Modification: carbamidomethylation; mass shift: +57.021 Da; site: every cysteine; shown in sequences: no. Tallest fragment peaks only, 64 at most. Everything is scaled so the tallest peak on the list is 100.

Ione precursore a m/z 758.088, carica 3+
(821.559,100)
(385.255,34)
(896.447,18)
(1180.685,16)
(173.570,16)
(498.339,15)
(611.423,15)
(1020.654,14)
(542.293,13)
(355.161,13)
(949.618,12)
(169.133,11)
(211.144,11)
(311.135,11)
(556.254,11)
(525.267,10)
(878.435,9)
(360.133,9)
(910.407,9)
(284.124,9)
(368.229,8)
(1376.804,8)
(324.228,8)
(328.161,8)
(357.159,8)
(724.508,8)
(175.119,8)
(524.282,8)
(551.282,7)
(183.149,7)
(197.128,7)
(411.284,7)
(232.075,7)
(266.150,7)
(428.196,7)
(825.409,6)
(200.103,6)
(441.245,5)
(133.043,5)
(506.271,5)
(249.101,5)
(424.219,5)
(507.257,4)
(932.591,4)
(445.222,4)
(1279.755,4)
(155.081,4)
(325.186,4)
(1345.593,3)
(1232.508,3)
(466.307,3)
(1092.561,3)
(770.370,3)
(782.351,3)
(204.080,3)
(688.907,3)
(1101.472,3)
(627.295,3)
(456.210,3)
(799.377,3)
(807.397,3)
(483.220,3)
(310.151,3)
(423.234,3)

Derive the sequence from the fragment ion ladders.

With a charge of 3+, the precursor at m/z 758.088 amounts to 2271.242 Da as a neutral molecule.

The y ions, taken from the C-terminus, build up from water plus a proton (19.018):
y1 175.119: +156.101 = R
y3 385.255: +210.136 = tentatively L/I + P, order unknown
y4 498.339: +113.084 = L/I
y5 611.423: +113.084 = L/I
y6 724.508: +113.085 = L/I
y7 821.559: +97.051 = P
y8 949.618: +128.059 = Q
y9 1020.654: +71.036 = A
y10 1180.685: +160.031 = C(+57.02)
y11 1279.755: +99.070 = V
y12 1376.804: +97.049 = P
Going from the last y ion to the whole peptide (MH+): 895.45 = a gap that this step does not resolve

The b-ion series, read from the N-terminus, with a start of 1.007 (one proton):
b2 200.103: +199.096 = tentatively A + Q, order unknown
b3 328.161: +128.058 = Q
b4 441.245: +113.084 = L/I
b5 542.293: +101.048 = T
b(n) 825.409: +283.116 = tentatively P + W, order unknown
b(n) 896.447: +71.038 = A
b(n) 1092.561: +196.114 = tentatively P + V, order unknown

The steps fix <gap 199.096>QLT<gap 283.116>APVCAQPLLL<gap 210.136>R, where a mass stands for residues that they leave open. L = Leu or Ile.

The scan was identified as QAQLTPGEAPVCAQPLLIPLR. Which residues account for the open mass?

199.096 = QA (calculated 199.096)
283.116 = PGE (calculated 283.117)
210.136 = PL (calculated 210.137)
The whole peptide comes to 2271.241 Da, against 2271.242 measured.

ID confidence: 99%
Fragment assignments:
133.043 → imm. C(cam)
155.081 → internal PG
169.133 → internal PV-CO
175.119 → y_1
183.149 → internal PL-CO
197.128 → internal PV
200.103 → b_2
204.080 → internal CA-CO
211.144 → internal PL
232.075 → internal CA
284.124 → internal PGE
310.151 → b_3-H2O
311.135 → b_3-NH3
324.228 → internal PLL
328.161 → b_3
355.161 → internal PGEA
357.159 → internal PVC
360.133 → internal CAQ
368.229 → y_3-NH3
385.255 → y_3
411.284 → y_7²⁺
423.234 → b_4-H2O
424.219 → b_4-NH3
428.196 → internal APVC
441.245 → b_4
498.339 → y_4
524.282 → b_5-H2O
525.267 → b_5-NH3
542.293 → b_5
551.282 → internal PGEAPV
556.254 → internal PVCAQ
611.423 → y_5
688.907 → y_12²⁺
724.508 → y_6
807.397 → b_8-H2O
821.559 → y_7
825.409 → b_8
878.435 → b_9-H2O
896.447 → b_9
932.591 → y_8-NH3
949.618 → y_8
1020.654 → y_9
1092.561 → b_11
1180.685 → y_10
1279.755 → y_11
1376.804 → y_12